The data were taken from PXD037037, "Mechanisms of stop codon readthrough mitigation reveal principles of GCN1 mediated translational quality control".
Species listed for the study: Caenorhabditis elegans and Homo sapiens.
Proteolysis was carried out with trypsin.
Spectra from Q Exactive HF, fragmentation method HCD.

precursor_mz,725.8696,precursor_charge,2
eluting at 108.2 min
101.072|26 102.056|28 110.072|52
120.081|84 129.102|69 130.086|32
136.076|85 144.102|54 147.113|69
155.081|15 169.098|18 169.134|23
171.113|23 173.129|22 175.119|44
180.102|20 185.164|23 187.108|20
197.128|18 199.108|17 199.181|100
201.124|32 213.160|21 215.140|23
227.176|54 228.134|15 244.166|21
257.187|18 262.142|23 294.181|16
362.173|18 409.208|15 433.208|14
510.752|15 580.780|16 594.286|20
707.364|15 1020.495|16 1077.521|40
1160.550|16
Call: IIM[Oxidation]GPTDLNAFDK
Match probability: 0.99
Molecular formula: C64H103N15O21S | Precursor error: +5.0 ppm | Share of listed intensity explained: 44% | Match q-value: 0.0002 | Precursor neutral mass: 1449.725 Da | Order not fixed by the main ion series: P5-D7, N9-A10
Labelled peaks: imm(F) (120.081) | y1-H2O (129.102) | y1-NH3 (130.086) | y1 (147.113) | a2 (199.181) | b2 (227.176) | y2 (262.142) | y3 (409.208) | y9^2+ (510.752) | y5 (594.286) | y6 (707.364) | y9 (1020.495) | y10 (1077.521)